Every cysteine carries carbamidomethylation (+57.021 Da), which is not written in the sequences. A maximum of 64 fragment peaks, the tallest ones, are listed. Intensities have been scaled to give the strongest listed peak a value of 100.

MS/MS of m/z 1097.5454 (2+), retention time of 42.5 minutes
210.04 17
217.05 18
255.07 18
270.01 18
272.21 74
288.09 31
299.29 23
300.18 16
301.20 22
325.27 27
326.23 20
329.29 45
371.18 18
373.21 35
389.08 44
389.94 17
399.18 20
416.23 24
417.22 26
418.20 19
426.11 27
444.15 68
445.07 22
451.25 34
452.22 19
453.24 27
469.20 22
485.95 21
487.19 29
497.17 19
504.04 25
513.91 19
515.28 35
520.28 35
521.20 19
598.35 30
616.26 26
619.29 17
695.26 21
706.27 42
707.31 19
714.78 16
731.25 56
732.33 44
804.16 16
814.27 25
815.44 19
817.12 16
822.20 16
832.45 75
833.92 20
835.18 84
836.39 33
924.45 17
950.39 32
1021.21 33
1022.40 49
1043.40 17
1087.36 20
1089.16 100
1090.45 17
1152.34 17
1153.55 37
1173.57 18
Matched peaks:
mz,ion
272.21,y2 +PR
373.21,y3 +T
520.28,y4 +F
619.29,y5 +V
706.27,y6 +S
835.18,y7 +E
950.39,y8 +D
1021.21,y9 +A
1152.34,y10 +M
329.29,b3 +KVT
444.15,b4 +D
515.28,b5 +A
616.26,b6 +T
731.25,b7 +D
832.45,b8 +T
1173.57,b11 +PIM
255.07,y2-NH3
210.04,b2-H2O
426.11,b4-H2O
497.17,b5-H2O
598.35,b6-H2O
814.27,b8-H2O
301.20,a3
416.23,a4
487.19,a5
445.07,b4+i
707.31,y6+i
Top hit: KVTDATDTPIMADESVFTPR - 0.99
PTMs: none | Elemental formula: C94H152N24O34S | Theoretical neutral mass: 2193.0623 Da | Precursor error: +6.3 ppm | Explained intensity: 50% | Backbone bonds with an ion: 15 of 19 | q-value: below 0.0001 | Source protein: L-Ala-D/L-Glu epimerase (ykfB, O34508) | Position in protein: 232-251 | Neutral mass: 2193.076 Da

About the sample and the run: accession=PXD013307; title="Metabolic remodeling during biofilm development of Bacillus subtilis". Organism: Bacillus subtilis subsp. subtilis NCIB 3610 = ATCC 6051 = DSM 10. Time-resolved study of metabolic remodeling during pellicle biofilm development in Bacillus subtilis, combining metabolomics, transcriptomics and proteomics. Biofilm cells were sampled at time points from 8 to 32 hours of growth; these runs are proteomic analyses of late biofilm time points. Experimental condition: strain: NCIB 3610; material: pellicle biofilm cells; time: 32 h. Proteins were proteolysed with trypsin. Precursor fragmentation: HCD. Low-resolution MS/MS; allow 0.5 m/z on fragment masses.